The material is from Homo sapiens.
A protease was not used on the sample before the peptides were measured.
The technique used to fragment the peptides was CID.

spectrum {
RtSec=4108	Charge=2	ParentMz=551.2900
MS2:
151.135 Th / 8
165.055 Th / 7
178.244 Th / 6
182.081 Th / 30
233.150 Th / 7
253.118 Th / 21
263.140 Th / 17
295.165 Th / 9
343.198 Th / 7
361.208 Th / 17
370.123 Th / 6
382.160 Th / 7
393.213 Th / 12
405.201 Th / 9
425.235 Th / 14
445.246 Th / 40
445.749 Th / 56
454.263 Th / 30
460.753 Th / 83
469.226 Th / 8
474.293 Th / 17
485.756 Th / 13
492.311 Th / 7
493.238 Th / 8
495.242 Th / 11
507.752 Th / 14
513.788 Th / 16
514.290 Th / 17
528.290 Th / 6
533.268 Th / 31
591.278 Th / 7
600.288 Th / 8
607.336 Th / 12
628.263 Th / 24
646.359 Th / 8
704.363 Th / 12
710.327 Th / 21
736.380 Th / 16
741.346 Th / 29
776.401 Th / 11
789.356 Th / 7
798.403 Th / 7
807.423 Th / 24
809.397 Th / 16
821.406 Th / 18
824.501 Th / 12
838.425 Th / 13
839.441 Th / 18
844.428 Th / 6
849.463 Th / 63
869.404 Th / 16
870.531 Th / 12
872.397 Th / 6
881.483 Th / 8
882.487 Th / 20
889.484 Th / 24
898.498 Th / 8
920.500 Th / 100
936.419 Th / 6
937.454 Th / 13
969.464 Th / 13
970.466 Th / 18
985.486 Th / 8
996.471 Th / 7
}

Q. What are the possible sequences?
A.
#1 FRFGVEIAY	0.99

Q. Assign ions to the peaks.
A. {"y1": 182.08, "y2": 253.12, "b5-H2O++": 295.17, "b7++": 425.24, "b8++": 460.75, "y4": 495.24, "b5": 607.34, "b6": 736.38, "y7": 798.40, "b7": 849.46, "b8": 920.50}
Further peaks fit a co-eluting peptide: VYSDYLQTI [z=2] - y2 233.15, b2 263.14, y3 361.21, y4 474.29, b5 628.26, b6 741.35, b7 869.40